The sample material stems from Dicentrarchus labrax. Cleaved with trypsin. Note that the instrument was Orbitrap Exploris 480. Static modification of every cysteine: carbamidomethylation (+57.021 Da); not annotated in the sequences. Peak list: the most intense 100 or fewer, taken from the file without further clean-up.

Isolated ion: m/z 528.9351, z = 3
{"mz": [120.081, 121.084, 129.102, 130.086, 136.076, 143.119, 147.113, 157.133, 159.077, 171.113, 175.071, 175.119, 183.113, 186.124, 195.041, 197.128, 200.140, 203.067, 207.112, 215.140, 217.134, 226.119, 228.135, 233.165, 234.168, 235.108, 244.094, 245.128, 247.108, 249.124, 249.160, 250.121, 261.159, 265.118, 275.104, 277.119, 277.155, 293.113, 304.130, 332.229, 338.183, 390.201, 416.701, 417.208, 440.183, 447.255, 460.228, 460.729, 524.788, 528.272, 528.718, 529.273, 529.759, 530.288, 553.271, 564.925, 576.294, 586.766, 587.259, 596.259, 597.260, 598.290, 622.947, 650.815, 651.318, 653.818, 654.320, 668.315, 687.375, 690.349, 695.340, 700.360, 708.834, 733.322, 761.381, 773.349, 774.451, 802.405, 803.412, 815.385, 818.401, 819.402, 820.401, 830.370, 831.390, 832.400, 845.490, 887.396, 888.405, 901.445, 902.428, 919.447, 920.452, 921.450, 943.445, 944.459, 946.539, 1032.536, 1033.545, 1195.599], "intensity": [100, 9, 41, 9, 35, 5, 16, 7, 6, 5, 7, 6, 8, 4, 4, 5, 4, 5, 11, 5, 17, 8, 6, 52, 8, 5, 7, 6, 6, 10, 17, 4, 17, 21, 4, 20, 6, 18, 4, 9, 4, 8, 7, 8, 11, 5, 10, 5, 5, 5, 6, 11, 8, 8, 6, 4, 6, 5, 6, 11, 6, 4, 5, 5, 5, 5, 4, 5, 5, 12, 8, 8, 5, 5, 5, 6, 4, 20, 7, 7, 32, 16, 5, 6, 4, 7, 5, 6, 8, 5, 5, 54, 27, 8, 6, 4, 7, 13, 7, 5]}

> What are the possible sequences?
LFEYITGANEDGKK (confidence 0.99)

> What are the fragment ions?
{"147.11": "y1", "332.23": "y3", "447.26": "y4", "576.29": "y5", "690.35": "y6", "761.38": "y7", "818.40": "y8", "919.45": "y9", "460.23": "y9++", "1032.54": "y10", "1195.60": "y11", "261.16": "b2", "390.20": "b3", "553.27": "b4", "129.10": "y1-H2O", "130.09": "y1-NH3", "901.45": "y9-H2O", "902.43": "y9-NH3", "653.82": "y12-H2O++", "233.17": "a2", "159.08": "internal TG", "186.12": "internal GK", "197.13": "internal IT-H2O", "215.14": "internal IT", "244.09": "internal NE", "249.12": "internal FE-CO", "249.16": "internal YI-CO", "265.12": "internal EY-CO", "275.10": "internal EY-H2O", "277.12": "internal FE", "277.16": "internal YI", "293.11": "internal EY", "440.18": "internal FEY", "120.08": "imm. F", "136.08": "imm. Y", "121.08": "imm. F M+1", "234.17": "a2 M+1", "460.73": "y9++ M+1", "654.32": "y12-H2O++ M+1", "819.40": "y8 M+1", "820.40": "y8 M+2", "920.45": "y9 M+1", "921.45": "y9 M+2", "1033.55": "y10 M+1"}